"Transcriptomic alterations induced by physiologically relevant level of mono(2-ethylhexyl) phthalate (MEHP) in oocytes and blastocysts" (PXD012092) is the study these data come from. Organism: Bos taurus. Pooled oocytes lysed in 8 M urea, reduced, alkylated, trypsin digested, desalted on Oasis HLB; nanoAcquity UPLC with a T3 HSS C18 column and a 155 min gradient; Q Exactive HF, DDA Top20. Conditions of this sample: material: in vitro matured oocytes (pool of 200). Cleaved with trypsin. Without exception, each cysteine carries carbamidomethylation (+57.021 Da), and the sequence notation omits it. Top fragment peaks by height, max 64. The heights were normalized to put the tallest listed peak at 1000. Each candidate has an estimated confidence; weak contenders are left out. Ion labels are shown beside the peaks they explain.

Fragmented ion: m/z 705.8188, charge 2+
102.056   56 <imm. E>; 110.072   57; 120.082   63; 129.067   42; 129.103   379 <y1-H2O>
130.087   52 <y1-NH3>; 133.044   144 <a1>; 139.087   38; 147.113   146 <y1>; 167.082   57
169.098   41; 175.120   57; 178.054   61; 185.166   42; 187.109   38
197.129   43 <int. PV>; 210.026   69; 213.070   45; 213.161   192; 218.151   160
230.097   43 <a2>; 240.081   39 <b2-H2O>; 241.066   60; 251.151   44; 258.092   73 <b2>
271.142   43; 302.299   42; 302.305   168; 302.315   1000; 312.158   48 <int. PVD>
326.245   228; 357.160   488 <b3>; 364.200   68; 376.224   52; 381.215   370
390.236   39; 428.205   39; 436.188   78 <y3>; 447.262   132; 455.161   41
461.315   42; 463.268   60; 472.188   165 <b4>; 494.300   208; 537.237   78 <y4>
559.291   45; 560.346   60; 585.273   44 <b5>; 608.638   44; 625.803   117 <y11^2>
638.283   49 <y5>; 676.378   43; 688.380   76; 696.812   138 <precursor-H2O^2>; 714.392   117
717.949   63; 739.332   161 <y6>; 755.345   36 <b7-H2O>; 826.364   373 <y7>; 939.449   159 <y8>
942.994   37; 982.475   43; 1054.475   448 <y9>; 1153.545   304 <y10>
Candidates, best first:
1. CPVDLSTTTCEK	0.99
Mods: only the fixed ones
Molecular formula: C56H95N15O23S2
Calculated monoisotopic mass: 1409.6167 Da
Share of listed intensity explained: 47%
Backbone bonds with an ion: 10 of 11
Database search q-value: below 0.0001
Source protein: Integrin alpha-2 (ITGA2, P53710)
Protein positions: 72-83
Precursor neutral mass: 1409.623 Da